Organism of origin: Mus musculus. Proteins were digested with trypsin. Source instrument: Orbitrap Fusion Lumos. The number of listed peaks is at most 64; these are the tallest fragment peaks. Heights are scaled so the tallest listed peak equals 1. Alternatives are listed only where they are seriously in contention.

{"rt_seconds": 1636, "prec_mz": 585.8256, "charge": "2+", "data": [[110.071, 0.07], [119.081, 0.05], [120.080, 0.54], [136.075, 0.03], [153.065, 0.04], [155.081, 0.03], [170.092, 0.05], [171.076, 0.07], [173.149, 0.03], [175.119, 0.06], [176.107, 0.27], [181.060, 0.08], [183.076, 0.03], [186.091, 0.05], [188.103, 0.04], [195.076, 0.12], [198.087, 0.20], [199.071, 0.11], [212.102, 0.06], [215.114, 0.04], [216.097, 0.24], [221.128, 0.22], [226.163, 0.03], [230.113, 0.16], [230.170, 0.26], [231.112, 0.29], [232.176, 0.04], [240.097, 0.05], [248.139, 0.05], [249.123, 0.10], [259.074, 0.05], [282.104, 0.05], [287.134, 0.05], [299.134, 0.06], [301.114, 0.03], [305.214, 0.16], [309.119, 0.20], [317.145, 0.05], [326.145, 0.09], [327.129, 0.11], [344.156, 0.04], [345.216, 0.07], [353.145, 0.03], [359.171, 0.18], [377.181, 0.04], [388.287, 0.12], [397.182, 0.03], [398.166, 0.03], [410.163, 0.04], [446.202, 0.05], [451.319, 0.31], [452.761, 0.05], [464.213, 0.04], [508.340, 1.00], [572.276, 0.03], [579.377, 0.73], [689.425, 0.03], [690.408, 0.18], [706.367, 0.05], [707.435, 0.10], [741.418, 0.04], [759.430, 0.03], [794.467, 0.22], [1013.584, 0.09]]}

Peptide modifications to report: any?
Yes. Reportable: a TMTpro tag on K8.

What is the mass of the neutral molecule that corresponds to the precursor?
It comes to 1169.637 Da, via (m/z − 1.00728) × 2.

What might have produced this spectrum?
* FTQSQAGK[+304.2071] 0.99

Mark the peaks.
immonium F 120.080; QS-CO internal 188.103; QS-H2O internal 198.087; TQ-H2O internal 212.102; QS internal 216.097; a2 221.128; TQ internal 230.113; b2-H2O 231.112; b2 249.123; SQA internal 287.134; TQS-H2O internal 299.134; cleaved tag 305.214; TQS internal 317.145; QSQ-H2O internal 326.145; QSQ internal 344.156; b3-H2O 359.171; b3 377.181; b4-H2O 446.202; y1 451.319; y6-H2O++ 452.761; b4 464.213; y2 508.340; y3 579.377; y4-H2O 689.425; y4-NH3 690.408; y4 707.435; y5 794.467

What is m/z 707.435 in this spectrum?
The ion at m/z 707.435 is y4, corresponding to the last 4 residues (QAGK), charge 1+.

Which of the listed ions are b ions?
b2, b3 and b4.

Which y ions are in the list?
y1, y2, y3, y4 and y5.

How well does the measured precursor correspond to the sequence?
Error +0.1 ppm vs. calculated m/z 585.8255.